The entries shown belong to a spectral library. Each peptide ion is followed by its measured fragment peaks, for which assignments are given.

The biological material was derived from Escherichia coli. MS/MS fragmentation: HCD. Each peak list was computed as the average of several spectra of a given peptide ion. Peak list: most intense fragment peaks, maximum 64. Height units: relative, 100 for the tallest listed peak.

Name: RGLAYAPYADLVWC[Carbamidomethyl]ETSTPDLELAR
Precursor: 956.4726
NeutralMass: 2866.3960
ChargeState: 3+
moz: [201.124,213.087,233.129,246.156,290.081,347.117,359.240,365.206,373.118,385.151,391.128,447.187,476.161,488.283,539.770,561.316,596.312,601.367,604.359,632.352,716.393,738.886,813.447,892.467,914.495,963.503,965.505,1001.527,1078.533,1102.574,1191.616,1213.602,1231.616,1262.688,1290.685,1391.651,1476.765,1577.727]
h: [7,5,6,8,11,15,17,7,6,6,10,27,8,10,17,12,12,31,6,46,6,14,100,9,35,7,12,42,79,40,40,8,33,27,86,34,19,26]
assignment: [null,"int PD",null,"y2","int C[Carbamidomethyl]E","int WC[Carbamidomethyl]","y3","b7 2+","int C[Carbamidomethyl]ET-H2O",null,"int C[Carbamidomethyl]ET","int PYAD","int WC[Carbamidomethyl]E","y4","b10 2+","b5","b11 2+","y5","a6","b6","y6","b13 2+","y7","b8","y8","b9",null,"y9","b10","y10","b11","y11-H2O","y11","a12","b12","y12","b13","y13"]
Confidence in the match: 99%

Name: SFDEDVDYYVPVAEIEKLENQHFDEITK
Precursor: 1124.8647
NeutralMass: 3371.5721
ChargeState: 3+
moz: [235.108,248.161,263.103,268.166,279.098,327.134,330.130,350.134,360.104,361.245,378.167,392.145,397.208,442.160,461.167,479.178,490.287,507.173,510.293,558.184,574.200,576.193,594.203,605.314,639.336,665.279,675.262,693.271,752.382,767.430,790.287,808.298,889.441,890.439,946.972,971.365,972.488,997.494,1017.508,1061.542,1062.041,1070.552,1107.542,1111.568,1120.089,1131.545,1164.577,1193.597,1201.624,1260.587,1283.150,1332.149,1340.660,1373.671,1390.196,1447.702,1501.763,1512.722,1569.740,1626.816,1630.802,1743.886,1943.962,2140.094]
h: [21,6,7,7,11,6,5,31,31,6,5,5,13,21,5,9,14,6,6,5,6,17,26,13,8,5,9,10,14,6,6,8,12,13,7,7,8,6,6,10,14,100,9,6,30,13,7,5,32,16,20,6,34,17,9,8,12,6,6,12,11,7,6,23]
assignment: ["b2","y2","int FD","int PVA","int DY","int YY","int DVD","b3","int DED","y3","int VDY","int FDE","int PVAE","int DYY","b4-H2O","b4","y4","int FDED","int PVAEI",null,null,"b5-H2O","b5","y5","int PVAEIE","a6","b6-H2O","b6","y6",null,"b7-H2O","b7","y7","y7 M+1",null,"b8","y16 2+",null,"y8","y18-H2O 2+","y18-NH3 2+","y18 2+",null,"y19-NH3 2+","y19 2+","y9",null,null,"y20 2+","y10","y21 2+","y22-NH3 2+","y22 2+","y11","y23 2+","y24 2+","y12",null,"y26 2+",null,"y13","y14","y16","y18"]
Confidence in the match: 99%

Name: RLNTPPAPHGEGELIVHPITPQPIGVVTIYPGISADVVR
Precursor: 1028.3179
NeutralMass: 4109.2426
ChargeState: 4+
moz: [339.203,339.241,367.235,373.257,457.261,493.278,538.791,549.341,585.807,646.355,678.839,711.054,735.380,750.428,776.765,785.758,791.923,816.462,818.109,841.458,846.476,855.807,874.816,898.512,898.834,907.839,909.986,913.512,941.195,968.540,974.873,1007.492,1015.052,1019.505,1056.574,1065.578,1076.575,1161.589,1178.142,1180.588,1189.655,1198.101,1283.203,1290.709,1311.717,1361.262,1377.648,1389.775,1411.277,1452.310,1453.301,1545.863]
h: [3,4,6,6,13,3,7,6,4,8,5,4,7,7,4,31,6,9,6,8,8,14,40,7,8,18,11,100,4,14,6,7,8,7,8,14,59,17,50,10,19,7,9,31,12,8,7,14,6,6,7,8]
assignment: ["int QPI",null,"int PIGV","y3","y9 2+","int PQPIG","y10 2+",null,"b11 2+","y6","b13 2+",null,"b14 2+","b7",null,"b22 3+","b15 2+","y8","b23 3+","b16 2+",null,"b24 3+","b25 3+",null,null,"b26 3+","b17 2+","y9",null,null,null,null,"b19 2+",null,"b20-H2O 2+","b20 2+","y10",null,"b22 2+",null,"y11",null,"b24 2+","y12","b25 2+","b26 2+",null,"y13",null,"b28-H2O 2+",null,"y15"]
Confidence in the match: 99%

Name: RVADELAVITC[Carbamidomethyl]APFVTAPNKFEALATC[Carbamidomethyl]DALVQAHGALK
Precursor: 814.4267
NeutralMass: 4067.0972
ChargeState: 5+
moz: [120.081,129.102,130.086,133.043,136.076,147.113,159.092,159.113,171.076,175.119,185.165,187.108,187.144,193.097,201.123,212.103,215.139,217.134,221.092,233.128,242.113,245.129,261.124,262.086,340.197,344.197,371.193,378.206,388.255,416.287,427.741,442.240,484.281,525.315,534.806,560.314,571.283,596.352,642.327,684.370,707.385,724.411,727.414,728.405,755.405,800.425,823.481,826.479,854.473,923.818,936.566,967.560,1005.469,1007.603,1076.506,1122.625,1127.584,1147.539,1213.626,1271.671,1282.654,1383.709,1385.720,1454.740]
h: [28,21,8,9,57,14,8,37,12,8,10,11,7,19,8,12,14,18,12,14,16,25,11,12,7,16,7,13,13,10,13,15,7,15,8,11,31,15,9,32,8,20,15,7,100,10,26,22,94,7,12,15,10,13,9,14,11,14,7,8,12,14,18,9]
assignment: ["b2-NH3 2+","y1-H2O","y1-NH3","imm C(cam)",null,"y1",null,null,null,null,null,null,"int IT-CO",null,"int VT","int PN","int IT","int PF-CO",null,null,null,"int PF",null,"int TC[Carbamidomethyl]","int PNK","int PFV",null,"b7 2+","y4",null,"b8 2+","b4","b9 2+","y5","b10 2+",null,"b5","y6",null,"b6","y7-NH3","y7","a7",null,"b7",null,"y8","a8","b8","y26 3+","y9","b9",null,"y10",null,"y11","y21 2+",null,"y23 2+",null,"y12","y13",null,"y14"]
Confidence in the match: 99%